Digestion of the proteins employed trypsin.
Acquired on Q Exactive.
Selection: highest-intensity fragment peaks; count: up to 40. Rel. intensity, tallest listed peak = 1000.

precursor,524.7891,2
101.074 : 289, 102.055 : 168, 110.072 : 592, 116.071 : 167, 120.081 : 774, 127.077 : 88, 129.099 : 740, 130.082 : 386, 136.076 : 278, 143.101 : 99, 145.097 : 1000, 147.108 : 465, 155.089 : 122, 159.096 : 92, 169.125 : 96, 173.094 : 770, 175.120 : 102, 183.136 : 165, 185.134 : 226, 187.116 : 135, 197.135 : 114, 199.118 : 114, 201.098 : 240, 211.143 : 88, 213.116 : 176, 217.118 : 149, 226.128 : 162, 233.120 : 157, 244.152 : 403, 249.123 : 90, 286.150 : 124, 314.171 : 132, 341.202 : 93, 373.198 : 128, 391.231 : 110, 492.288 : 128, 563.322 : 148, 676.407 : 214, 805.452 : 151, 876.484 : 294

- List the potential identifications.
  TAAELATMLK, probability 0.99

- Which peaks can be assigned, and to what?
  391.23 [y3], 492.29 [y4], 563.32 [y5], 676.41 [y6], 805.45 [y7], 876.48 [y8], 173.09 [b2], 145.10 [a2], 314.17 [internal AEL], 102.06 [imm(E)]

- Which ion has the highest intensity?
  Peak m/z 145.097 -> a2: the first 2 residues (TA), charge 1+, minus CO.

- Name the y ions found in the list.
  y3, y4, y5, y6, y7 and y8.

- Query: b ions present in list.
  b2.